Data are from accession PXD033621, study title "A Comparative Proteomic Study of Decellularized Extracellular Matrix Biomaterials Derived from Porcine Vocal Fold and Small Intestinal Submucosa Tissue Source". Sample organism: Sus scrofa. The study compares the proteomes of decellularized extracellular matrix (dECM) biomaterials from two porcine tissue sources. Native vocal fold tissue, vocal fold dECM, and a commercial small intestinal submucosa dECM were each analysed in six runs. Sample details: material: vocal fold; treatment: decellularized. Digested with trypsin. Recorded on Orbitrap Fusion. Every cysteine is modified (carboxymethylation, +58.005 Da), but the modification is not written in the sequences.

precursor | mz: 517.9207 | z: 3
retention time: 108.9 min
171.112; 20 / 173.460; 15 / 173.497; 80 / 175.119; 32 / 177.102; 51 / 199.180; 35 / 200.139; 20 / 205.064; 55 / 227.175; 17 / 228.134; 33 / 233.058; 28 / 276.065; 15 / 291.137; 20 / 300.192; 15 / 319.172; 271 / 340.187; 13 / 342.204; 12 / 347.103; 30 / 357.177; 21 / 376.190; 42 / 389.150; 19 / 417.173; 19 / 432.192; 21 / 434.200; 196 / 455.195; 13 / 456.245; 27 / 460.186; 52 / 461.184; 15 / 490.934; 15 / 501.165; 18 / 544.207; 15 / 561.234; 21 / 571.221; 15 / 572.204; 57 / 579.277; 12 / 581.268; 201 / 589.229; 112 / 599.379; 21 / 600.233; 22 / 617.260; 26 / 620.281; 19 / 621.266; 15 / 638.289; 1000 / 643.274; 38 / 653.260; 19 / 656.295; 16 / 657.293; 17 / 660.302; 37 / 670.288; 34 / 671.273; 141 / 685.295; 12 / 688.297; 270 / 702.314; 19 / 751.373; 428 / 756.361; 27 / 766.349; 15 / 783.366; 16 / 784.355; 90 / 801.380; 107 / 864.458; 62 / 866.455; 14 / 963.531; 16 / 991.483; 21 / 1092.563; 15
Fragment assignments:
mz,ion
175.12,y1+ +R
319.17,y3+ +GS
434.20,y4+ +D
581.27,y5+ +F
291.14,y5++
638.29,y6+ +G
751.37,y7+ +L
376.19,y7++
864.46,y8+ +I
963.53,y9+ +V
1092.56,y10+ +E
233.06,b2+ +AC
347.10,b3+ +N
460.19,b4+ +L
589.23,b5+ +E
688.30,b6+ +V
801.38,b7+ +I
417.17,y4-NH3+
620.28,y6-H2O+
621.27,y6-NH3+
571.22,b5-H2O+
572.20,b5-NH3+
670.29,b6-H2O+
671.27,b6-NH3+
783.37,b7-H2O+
784.36,b7-NH3+
205.06,a2+
432.19,a4+
561.23,a5+
660.30,a6+
171.11,int LG
199.18,int IL-CO
200.14,int NL-CO
227.18,int IL
228.13,int NL
276.07,int CN
342.20,int LEV
357.18,int NLE
389.15,int CNL
456.25,int NLEV
Top candidate: ACNLEVILGFDGSR, probability 99%
PTMs: only the fixed ones
Calculated mass: 1550.7399 Da
Explained intensity: 87%
Bond coverage: 11 of 13
Observed mass: 1550.740 Da
Order not fixed by the main ion series: A1-C2, G12-S13